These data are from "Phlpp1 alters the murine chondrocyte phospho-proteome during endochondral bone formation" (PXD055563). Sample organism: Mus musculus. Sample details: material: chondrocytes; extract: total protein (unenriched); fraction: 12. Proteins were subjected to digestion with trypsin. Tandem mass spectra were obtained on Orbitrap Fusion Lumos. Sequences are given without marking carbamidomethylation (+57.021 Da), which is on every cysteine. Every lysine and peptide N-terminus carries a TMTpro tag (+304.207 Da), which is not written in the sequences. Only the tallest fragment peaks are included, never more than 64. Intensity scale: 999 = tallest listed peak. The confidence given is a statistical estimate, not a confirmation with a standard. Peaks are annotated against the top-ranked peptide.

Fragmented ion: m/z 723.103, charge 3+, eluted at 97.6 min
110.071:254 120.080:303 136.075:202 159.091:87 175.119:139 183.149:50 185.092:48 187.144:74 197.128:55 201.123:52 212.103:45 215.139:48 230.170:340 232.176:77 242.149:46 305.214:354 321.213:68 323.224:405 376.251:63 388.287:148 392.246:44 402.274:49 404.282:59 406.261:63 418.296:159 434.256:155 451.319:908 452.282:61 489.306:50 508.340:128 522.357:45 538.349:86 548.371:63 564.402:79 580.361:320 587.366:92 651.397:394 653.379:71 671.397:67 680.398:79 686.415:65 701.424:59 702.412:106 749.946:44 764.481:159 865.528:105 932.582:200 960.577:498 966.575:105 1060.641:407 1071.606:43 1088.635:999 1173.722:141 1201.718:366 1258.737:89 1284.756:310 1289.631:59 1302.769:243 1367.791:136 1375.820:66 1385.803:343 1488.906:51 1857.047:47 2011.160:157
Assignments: 1088.635 b_7, 451.319 y_1, 960.577 b_6, 1060.641 a_7, 651.397 y_3, 1201.718 b_8, 305.214 tag ion, 1385.803 b_10-H2O, 580.361 y_2, 1284.756 b_9-H2O, 1302.769 b_9, 932.582 a_6, 764.481 y_4, 1173.722 a_8, 702.412 b_10++, 865.528 y_5, 966.575 y_6, 187.144 internal-LT-CO, 701.424 b_4-NH3, 197.128 internal-LT-H2O, 201.123 internal-LS, 215.139 internal-LT, 242.149 internal-QL, 749.946 b_11-H2O++, 1071.606 b_7-NH3
Leading candidate: RGLSIEQLTTLAEK (99%)
PTMs: only the fixed ones
Elemental formula: C83[13C]14H169N21[15N]4O29
Theoretical neutral mass: 2166.2869 Da
Cleavages seen: 8 of 13
From protein: Signal transducer and activator of transcription 3 (Stat3, P42227)